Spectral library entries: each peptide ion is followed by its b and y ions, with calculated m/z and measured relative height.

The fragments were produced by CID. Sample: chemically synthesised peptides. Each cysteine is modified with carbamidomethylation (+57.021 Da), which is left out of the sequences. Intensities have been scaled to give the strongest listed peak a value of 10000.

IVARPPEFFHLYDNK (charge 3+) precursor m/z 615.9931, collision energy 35
213.1598  200 [b2+]
261.1557  1300 [y2+]
376.1827  500 [y3+]
395.1981  500 [y6++]
440.2980  300 [b4+]
455.7609  200 [b8++]
468.7323  300 [y7++]
529.2951  600 [b9++]
537.3508  300 [b5+]
539.2460  900 [y4+]
542.2665  700 [y8++]
597.8246  3401 [b10++]
606.7878  2400 [y9++]
634.4035  200 [b6+]
652.3301  800 [y5+]
654.3666  1400 [b11++]
703.8406  500 [y11++]
735.8983  600 [b12++]
763.4461  700 [b7+]
781.8912  200 [y12++]
789.3890  600 [y6+]
793.4117  10000 [b13++]
817.4097  3201 [y13++]
850.4332  1200 [b14++]
866.9439  1000 [y14++]
910.5145  500 [b8+]
936.4574  100 [y7+]
1057.5829  800 [b9+]
1083.5258  200 [y8+]

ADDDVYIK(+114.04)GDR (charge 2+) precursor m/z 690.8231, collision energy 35
290.1459  200 [y2+]
302.0983  500 [b3+]
347.1674  3799 [y3+]
417.1252  1300 [b4+]
433.2299  200 [y6++]
482.7642  600 [y7++]
516.1936  2700 [b5+]
540.2776  500 [y8++]
546.2538  200 [b9++]
589.3052  7002 [y4+]
597.7911  2800 [y9++]
603.7673  300 [b10++]
655.3046  1200 [y10++]
679.2570  1600 [b6+]
702.3893  4500 [y5+]
792.3410  1801 [b7+]
865.4526  10000 [y6+]
964.5211  1200 [y7+]
1034.4789  2400 [b8+]
1079.5480  400 [y8+]
1091.5004  300 [b9+]
1194.5750  100 [y9+]
1206.5273  700 [b10+]

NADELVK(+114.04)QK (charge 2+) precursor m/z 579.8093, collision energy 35
186.0873  1100 [b2+]
275.1714  1300 [y2+]
301.1143  800 [b3+]
308.6925  100 [y4++]
430.1569  2200 [b4+]
487.2693  2700 [y7++]
506.7565  500 [b8++]
517.3093  10000 [y3+]
522.7878  7100 [y8++]
543.2409  3999 [b5+]
616.3777  7100 [y4+]
642.3093  3401 [b6+]
729.4617  4399 [y5+]
858.5043  3000 [y6+]
884.4472  1500 [b7+]
973.5313  4800 [y7+]
1012.5058  1600 [b8+]
1044.5684  200 [y8+]

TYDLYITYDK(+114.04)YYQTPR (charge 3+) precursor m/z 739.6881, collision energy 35
265.1183  500 [b2+]
272.1717  300 [y2+]
373.2194  400 [y3+]
380.1452  1000 [b3+]
493.2293  400 [b4+]
501.2780  700 [y4+]
535.2749  400 [y7++]
592.7884  500 [y8++]
656.2926  400 [b5+]
664.3413  800 [y5+]
674.3200  500 [y9++]
695.8299  200 [b10++]
724.8439  1000 [y10++]
769.3767  600 [b6+]
781.3859  2700 [y11++]
827.4046  600 [y6+]
862.9175  1600 [y12++]
870.4244  300 [b7+]
919.4596  1400 [y13++]
976.9731  10000 [y14++]
1033.4877  100 [b8+]
1058.5048  300 [y15++]

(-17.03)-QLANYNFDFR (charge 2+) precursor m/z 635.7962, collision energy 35
296.1605  500 [b3+]
322.1874  2900 [y2+]
410.2034  2100 [b4+]
431.1981  200 [y6++]
437.2143  4099 [y3+]
488.2196  1400 [y7++]
523.7382  2500 [y8++]
573.2667  10000 [b5+]
580.2802  300 [y9++]
584.2827  4500 [y4+]
687.3097  1400 [b6+]
698.3256  8999 [y5+]
834.3781  3501 [b7+]
861.3890  4800 [y6+]
949.4050  600 [b8+]
975.4319  600 [y7+]
1096.4734  700 [b9+]

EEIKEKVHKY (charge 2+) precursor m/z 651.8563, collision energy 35
259.0925  886 [b2+]
310.1761  1266 [y2+]
372.1765  253 [b3+]
447.2350  1013 [y3+]
466.2716  253 [y7++]
497.2718  633 [b8++]
522.8137  4304 [y8++]
546.3035  253 [y4+]
561.3193  10000 [b9++]
587.3350  506 [y9++]
629.3141  1393 [b5+]
674.3984  759 [y5+]
757.4091  253 [b6+]
803.4410  1266 [y6+]
856.4775  253 [b7+]
931.5359  253 [y7+]
993.5364  1519 [b8+]
1044.6200  253 [y8+]

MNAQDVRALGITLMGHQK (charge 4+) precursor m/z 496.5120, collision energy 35
200.7689  200 [y5+++]
246.0907  400 [b2+]
275.1714  200 [y2+]
300.6497  200 [y5++]
317.1278  100 [b3+]
357.1918  200 [y6++]
366.5427  100 [y10+++]
407.7156  300 [y7++]
408.1951  100 [b7++]
412.2303  200 [y3+]
442.2555  200 [y12+++]
445.1864  200 [b4+]
464.2577  200 [y8++]
469.2518  1200 [y4+]
475.2783  10000 [y13+++]
513.6205  500 [y14+++]
528.7664  100 [b10++]
556.3068  500 [y15+++]
560.2133  1400 [b5+]
570.2922  300 [b16+++]
579.9858  1801 [y16+++]
584.8290  200 [y11++]
585.3084  200 [b11++]
600.2922  600 [y5+]
612.9785  1300 [b17+++]
618.0001  5098 [y17+++]
635.8323  300 [b12++]
659.2817  100 [b6+]
713.3763  200 [y6+]

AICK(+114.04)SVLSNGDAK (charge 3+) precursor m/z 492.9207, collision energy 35
147.1128  100 [y1+]
185.1284  700 [b2+]
218.1499  500 [y2+]
296.1403  300 [y6++]
337.6682  100 [b5++]
345.1591  400 [b3+]
352.6823  1700 [y7++]
387.2024  1801 [b6++]
390.1983  500 [y4+]
402.2165  400 [y8++]
443.7444  10000 [b7++]
445.7325  300 [y9++]
504.2412  900 [y5+]
544.2819  300 [b9++]
566.8015  800 [y10++]
572.7926  400 [b10++]
587.2970  600 [b4+]
591.2733  2900 [y6+]
630.3061  1300 [b11++]
646.8168  6499 [y11++]
665.8246  300 [b12++]
674.3290  500 [b5+]
703.3588  100 [y12++]
704.3574  2600 [y7+]
773.3975  900 [b6+]
886.4815  700 [b7+]